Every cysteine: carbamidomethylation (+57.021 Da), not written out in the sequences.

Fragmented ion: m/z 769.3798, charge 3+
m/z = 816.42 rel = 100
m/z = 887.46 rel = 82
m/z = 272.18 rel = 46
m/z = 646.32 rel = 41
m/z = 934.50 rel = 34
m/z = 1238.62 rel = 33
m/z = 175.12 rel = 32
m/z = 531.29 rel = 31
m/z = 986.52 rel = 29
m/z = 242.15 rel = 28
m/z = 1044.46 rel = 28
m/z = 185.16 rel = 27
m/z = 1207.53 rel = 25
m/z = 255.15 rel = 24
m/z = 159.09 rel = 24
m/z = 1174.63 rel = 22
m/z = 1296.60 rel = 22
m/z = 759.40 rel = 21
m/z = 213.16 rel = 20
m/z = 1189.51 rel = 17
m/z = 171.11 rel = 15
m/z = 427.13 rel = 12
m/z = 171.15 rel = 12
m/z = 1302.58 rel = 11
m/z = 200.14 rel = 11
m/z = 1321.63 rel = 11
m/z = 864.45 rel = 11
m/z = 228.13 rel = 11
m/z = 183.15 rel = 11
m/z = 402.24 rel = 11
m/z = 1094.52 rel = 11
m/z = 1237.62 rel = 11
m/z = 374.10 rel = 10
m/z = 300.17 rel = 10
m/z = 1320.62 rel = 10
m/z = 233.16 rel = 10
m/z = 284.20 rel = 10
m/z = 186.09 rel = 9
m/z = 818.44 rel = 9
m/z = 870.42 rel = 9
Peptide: LVAGGTGPM[+15.9949]DEYLVAGIDEINR (99%)
PTMs: oxidation on M9
Calculated mass: 2305.1260 Da
Matched intensity: 62%
Cleavages seen: 12 of 21
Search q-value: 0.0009
Cleavage: one end was not made by the enzyme
Marked peaks: 171.11 internal VA; 175.12 y1; 185.16 a2; 186.09 internal AGG; 213.16 b2; 228.13 internal IN; 242.15 internal AGI; 284.20 b3; 402.24 y3; 531.29 y4; 646.32 y5; 759.40 y6; 816.42 y7; 887.46 y8; 986.52 y9; 1044.46 b11; 1189.51 b12-H2O; 1207.53 b12; 1320.62 b13; 1321.63 b13 iso1

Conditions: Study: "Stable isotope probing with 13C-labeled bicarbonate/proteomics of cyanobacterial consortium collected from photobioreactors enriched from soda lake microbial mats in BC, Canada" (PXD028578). Experimental condition: organism: cyanobacterial consortium (Candidatus Phormidium alkaliphilum with heterotrophic bacteria); material: cell pellet; treatment: 13C-bicarbonate (2% 13C); setting: stirred photobioreactor, 16:8 h light:dark. The protease used was trypsin. Note that the data were acquired on Q Exactive with HCD fragmentation.